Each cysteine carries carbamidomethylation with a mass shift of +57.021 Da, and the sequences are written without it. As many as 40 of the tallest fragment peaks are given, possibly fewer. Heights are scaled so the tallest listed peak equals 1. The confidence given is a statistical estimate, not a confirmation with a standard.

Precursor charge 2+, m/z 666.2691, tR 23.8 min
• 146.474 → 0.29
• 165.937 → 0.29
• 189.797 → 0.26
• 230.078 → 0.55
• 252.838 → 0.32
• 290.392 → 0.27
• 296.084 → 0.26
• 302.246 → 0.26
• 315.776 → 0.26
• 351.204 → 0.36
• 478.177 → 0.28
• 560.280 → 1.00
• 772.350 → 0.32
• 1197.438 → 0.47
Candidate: NDDTNFNCFGK
Probability: 90%
Formula: C55H78N16O21S
Calculated mass: 1330.5248 Da
Error: -0.9 ppm
Intensity explained: 24%
Backbone bonds with an ion: 3 of 10
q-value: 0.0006
Precursor neutral mass: 1330.524 Da
Fragment assignments: 351.20 -> y3+, 772.35 -> y6+, 230.08 -> b2+

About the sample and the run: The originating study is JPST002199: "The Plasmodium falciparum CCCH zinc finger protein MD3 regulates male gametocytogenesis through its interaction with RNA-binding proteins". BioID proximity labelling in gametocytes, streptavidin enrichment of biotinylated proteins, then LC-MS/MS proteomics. The sample: organism: Plasmodium falciparum. For digestion, trypsin was used. Peptide fragmentation: HCD.